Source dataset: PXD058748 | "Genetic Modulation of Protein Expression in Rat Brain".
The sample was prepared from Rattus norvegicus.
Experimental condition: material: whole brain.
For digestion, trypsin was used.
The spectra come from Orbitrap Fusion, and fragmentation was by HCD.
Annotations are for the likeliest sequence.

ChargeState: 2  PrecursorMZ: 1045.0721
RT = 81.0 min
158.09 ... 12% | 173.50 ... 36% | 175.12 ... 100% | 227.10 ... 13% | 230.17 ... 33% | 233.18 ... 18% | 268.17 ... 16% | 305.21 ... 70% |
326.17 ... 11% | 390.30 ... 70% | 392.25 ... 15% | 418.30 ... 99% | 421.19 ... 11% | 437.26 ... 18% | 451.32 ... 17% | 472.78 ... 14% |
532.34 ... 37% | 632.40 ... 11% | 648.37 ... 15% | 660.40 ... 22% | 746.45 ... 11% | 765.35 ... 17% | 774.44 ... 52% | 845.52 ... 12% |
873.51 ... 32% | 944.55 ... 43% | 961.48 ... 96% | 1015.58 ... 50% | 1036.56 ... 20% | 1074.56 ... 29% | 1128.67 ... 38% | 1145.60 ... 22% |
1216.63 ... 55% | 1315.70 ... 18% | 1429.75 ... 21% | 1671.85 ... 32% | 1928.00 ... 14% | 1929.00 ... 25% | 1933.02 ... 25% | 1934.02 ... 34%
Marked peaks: y1 (175.12); y3 (421.19); y7 (765.35); y9 (961.48); y10 (1074.56); y11 (1145.60); y12 (1216.63); y13 (1315.70); y14 (1429.75); y16 (1671.85); b1 (418.30); b2 (532.34); b3 (660.40); b4 (774.44); b5 (873.51); b6 (944.55); b7 (1015.58); b8 (1128.67); y1-NH3 (158.09); a1 (390.30); a3 (632.40); a4 (746.45); a5 (845.52); precursor-NH3++ (1036.56); internal-PVA (268.17); intact tag (305.21)
ID: (+304.21)-INQNVAALPVASSVMDR
Probability correct: 99%
Modifications: a TMTpro tag on the N-terminus; Monoisotopic mass: 2088.1322 Da; Precursor error: -1.2 ppm; Matched intensity: 78%; Backbone bonds with an ion: 11 of 16; Observed mass: 2088.130 Da